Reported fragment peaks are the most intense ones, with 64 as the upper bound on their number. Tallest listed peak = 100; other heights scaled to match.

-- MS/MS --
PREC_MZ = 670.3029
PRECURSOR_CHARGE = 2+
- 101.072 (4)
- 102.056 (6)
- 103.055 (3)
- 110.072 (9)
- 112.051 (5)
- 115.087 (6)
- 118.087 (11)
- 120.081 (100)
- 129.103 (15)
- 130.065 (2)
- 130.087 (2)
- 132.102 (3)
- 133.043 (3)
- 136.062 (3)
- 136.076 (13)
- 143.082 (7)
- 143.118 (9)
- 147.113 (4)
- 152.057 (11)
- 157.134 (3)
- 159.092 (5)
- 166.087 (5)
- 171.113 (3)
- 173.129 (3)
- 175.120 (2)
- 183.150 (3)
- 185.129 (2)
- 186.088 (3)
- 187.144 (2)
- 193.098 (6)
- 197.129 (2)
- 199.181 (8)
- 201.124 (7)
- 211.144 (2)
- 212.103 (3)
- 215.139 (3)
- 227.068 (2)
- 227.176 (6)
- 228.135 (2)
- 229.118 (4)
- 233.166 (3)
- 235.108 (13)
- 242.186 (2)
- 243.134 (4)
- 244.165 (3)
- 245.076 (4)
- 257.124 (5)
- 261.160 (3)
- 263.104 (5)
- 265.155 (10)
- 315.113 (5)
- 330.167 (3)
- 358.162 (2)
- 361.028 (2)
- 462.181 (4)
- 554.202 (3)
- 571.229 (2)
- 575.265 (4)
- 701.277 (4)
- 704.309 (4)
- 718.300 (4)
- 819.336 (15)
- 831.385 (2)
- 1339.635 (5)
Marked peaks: {"y1 +V": 118.09, "y2 +F": 265.16, "b2 +AA": 143.08, "b3 +N": 257.12, "b6 +PGC[Carbamidomethyl]": 571.23, "b7 +F": 718.30, "b8 +L": 831.39, "b6-NH3": 554.20, "b7-NH3": 701.28, "a2": 115.09, "PGC[Carbamidomethyl] internal": 315.11, "LED internal": 358.16, "PGC[Carbamidomethyl]F internal": 462.18, "PGC[Carbamidomethyl]FL internal": 575.27, "PGC[Carbamidomethyl]FLE internal": 704.31, "imm(E)": 102.06, "imm(F)": 120.08, "imm(C(cam))": 133.04}
Top hit: AANPGC[Carbamidomethyl]FLEDFV
How sure: almost certain, 99%
Modifications: carbamidomethylation on C6
Explained intensity: 45%
Species: Mus musculus
Peptide ends: one end was not made by the enzyme

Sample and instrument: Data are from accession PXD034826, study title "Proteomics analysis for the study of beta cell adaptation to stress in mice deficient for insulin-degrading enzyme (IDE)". The sample analysed here came from Mus musculus. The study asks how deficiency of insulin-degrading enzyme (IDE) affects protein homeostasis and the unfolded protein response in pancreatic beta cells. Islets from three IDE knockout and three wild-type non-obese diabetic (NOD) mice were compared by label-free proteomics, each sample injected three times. Conditions of this sample: strain: NOD; material: pancreatic islets. Cleavage enzyme: trypsin. These spectra were measured on timsTOF. Peaks come from MaxQuant's processed lists, in which most multiply charged fragments are given as 1+.